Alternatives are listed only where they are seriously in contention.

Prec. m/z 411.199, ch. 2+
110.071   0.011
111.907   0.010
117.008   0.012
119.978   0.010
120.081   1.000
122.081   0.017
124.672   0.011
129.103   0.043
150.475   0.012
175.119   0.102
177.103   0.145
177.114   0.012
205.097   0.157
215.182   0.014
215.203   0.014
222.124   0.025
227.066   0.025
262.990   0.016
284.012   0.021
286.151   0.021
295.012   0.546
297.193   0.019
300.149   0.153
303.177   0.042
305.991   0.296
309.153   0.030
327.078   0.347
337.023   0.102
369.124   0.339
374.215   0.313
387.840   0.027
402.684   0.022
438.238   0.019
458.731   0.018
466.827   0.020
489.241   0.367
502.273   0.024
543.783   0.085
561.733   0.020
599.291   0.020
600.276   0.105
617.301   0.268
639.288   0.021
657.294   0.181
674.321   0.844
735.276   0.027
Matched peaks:
mz,ion
175.119,y1
303.177,y2
374.215,y3
489.241,y4
617.301,y5
309.153,y5++
674.321,y6
205.097,b2
286.151,y2-NH3
599.291,y5-H2O
600.276,y5-NH3
300.149,y5-H2O++
657.294,y6-NH3
177.103,a2
402.684,p-NH3++
120.081,immonium F
Call: FGQDAQR
Confidence: 0.99
Other contenders: none close
Modifications: none | Elemental formula: C34H52N12O12 | Explained intensity: 64% | Bond coverage: 6 of 6 | Neutral mass: 820.383 Da | Residues whose order the peaks leave open: none

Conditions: The sample was prepared from Homo sapiens. Digestion protease: trypsin. Tandem mass spectra were obtained by HCD.